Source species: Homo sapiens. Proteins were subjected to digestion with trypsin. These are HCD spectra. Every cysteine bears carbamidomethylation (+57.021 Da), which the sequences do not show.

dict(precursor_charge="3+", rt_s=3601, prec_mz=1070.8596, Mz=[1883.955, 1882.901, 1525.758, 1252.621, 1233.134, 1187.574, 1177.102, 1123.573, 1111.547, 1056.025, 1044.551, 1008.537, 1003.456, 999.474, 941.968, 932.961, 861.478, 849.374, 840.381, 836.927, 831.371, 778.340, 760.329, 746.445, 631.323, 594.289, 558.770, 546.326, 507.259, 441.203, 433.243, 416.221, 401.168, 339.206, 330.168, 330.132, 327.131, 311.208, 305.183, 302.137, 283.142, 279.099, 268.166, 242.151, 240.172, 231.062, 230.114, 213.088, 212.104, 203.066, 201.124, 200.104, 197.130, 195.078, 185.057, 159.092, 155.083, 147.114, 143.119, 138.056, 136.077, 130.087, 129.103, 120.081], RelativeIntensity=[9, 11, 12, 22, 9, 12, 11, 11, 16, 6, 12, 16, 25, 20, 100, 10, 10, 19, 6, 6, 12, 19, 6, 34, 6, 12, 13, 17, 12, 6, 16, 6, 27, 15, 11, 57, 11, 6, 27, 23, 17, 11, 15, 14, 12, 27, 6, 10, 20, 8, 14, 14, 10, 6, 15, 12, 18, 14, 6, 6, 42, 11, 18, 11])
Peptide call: DDVAQTDLLQIDPNFGSKEDFDSLLQSAK isolated at M+1 (probable)
Modifications: none; Elemental formula: C139H217N35O52; Explained intensity: 62%; Cleavages seen: 16 of 28; Source protein: Amino acid transporter heavy chain SLC3A2 (SLC3A2, P08195); Location: 270-298; Species: Homo sapiens; Order not shown by the fragments: Q5-D7, L8-Q10, P13-K18, S23-L24, S27-A28
Peak identities: 120.081 -> imm(F), 129.103 -> y1-H2O, 130.087 -> y1-NH3, 147.114 -> y1, 200.104 -> int AQ, 201.124 -> y2-NH3, 203.066 -> a2, 212.104 -> int PN, 213.088 -> int DP, 230.114 -> int QT, 231.062 -> b2, 242.151 -> int LQ, 302.137 -> a3, 305.183 -> y3, 327.131 -> int DPN, 330.132 -> b3, 330.168 -> int TDL, 401.168 -> b4, 416.221 -> y4-NH3, 433.243 -> y4, 546.326 -> y5, 631.323 -> int PNFGSK, 746.445 -> y7, 840.381 -> b8-H2O, 861.478 -> y8, 932.961 -> y17-H2O²⁺, 941.968 -> y17²⁺, 999.474 -> y18²⁺, 1008.537 -> y9, 1056.025 -> y19²⁺, 1111.547 -> y20-NH3²⁺, 1123.573 -> y10, 1233.134 -> y22²⁺, 1252.621 -> y11